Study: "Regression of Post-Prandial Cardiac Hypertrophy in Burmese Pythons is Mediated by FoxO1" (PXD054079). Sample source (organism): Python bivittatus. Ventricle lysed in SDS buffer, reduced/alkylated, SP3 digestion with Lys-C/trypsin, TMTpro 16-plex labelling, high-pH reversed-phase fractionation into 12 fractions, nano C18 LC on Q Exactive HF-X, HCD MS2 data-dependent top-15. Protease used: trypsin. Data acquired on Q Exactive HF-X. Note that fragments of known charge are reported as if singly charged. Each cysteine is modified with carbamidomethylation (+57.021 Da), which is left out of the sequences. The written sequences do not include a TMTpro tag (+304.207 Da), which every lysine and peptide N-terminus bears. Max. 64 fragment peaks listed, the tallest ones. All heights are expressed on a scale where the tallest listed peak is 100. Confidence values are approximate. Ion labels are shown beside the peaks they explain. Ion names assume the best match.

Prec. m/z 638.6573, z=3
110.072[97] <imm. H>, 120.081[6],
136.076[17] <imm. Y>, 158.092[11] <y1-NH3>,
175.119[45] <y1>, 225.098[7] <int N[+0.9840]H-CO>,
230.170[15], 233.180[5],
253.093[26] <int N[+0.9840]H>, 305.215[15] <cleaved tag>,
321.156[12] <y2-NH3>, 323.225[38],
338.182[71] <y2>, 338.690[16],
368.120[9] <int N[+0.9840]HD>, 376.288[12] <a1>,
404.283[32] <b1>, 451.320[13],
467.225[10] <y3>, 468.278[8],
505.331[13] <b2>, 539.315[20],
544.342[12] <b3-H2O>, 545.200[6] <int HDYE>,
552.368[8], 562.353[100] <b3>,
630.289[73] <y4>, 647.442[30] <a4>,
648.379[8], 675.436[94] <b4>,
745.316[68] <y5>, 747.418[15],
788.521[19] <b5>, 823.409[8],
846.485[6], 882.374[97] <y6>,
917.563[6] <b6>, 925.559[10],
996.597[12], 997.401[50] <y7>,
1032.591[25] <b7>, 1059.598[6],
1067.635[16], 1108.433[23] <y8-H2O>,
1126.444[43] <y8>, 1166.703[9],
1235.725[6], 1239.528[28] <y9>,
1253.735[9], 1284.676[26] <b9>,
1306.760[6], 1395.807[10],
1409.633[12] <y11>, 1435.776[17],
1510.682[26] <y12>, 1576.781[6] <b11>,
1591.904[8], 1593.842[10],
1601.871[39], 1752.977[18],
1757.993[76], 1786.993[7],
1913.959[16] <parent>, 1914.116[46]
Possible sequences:
* VTGLLEN[+0.9840]HDYEYR (very strong, 99%)
PTMs: deamidation on N7
Elemental formula: C79[13C]7H129N19[15N]2O28
Theoretical neutral mass: 1912.9491 Da
Precursor error: +0.5 ppm
Backbone bonds with an ion: 12 of 12
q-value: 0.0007
Stretches of unproven order: none